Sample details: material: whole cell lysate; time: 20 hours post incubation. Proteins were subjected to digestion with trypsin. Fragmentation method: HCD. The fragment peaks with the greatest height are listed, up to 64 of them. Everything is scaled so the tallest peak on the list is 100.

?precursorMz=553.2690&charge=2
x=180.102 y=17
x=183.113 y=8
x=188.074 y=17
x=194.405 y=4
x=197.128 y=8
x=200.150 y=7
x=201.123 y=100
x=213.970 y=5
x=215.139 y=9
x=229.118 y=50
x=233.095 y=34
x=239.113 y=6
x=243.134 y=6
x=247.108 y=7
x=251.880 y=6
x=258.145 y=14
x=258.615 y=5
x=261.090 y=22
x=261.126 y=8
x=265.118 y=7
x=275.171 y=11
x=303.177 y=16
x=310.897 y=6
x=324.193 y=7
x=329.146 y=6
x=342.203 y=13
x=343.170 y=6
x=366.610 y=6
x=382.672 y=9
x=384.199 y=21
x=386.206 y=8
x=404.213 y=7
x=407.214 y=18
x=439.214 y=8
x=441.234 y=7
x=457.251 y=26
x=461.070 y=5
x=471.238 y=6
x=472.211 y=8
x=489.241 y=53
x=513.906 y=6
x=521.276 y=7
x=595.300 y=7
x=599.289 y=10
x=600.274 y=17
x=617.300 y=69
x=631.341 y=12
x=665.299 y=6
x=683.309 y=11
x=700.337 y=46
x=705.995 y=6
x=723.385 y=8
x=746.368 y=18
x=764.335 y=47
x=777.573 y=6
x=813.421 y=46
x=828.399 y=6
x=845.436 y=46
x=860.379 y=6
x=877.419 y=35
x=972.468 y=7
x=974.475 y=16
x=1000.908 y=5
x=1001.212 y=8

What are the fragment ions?
303.177: y3
764.335: y7
382.672: y7++
877.419: y8
439.214: y8++
229.118: b2
342.203: b3
489.241: b4
617.300: b5
860.379: b8
472.211: y5-NH3
700.337: y7-CH4SO
813.421: y8-CH4SO
407.214: y8-CH4SO++
324.193: b3-H2O
599.289: b5-H2O
600.274: b5-NH3
201.123: a2
261.126: int LM[Oxidation]

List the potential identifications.
DILM[Oxidation]QGEGAR
Confidence: 99%
Likely co-fragmented peptide: MEVDNLEQK [z=2] - b2 261.090, y2 275.171, y3 404.213, y5 631.341, y6 746.368, y7 845.436, y8 974.475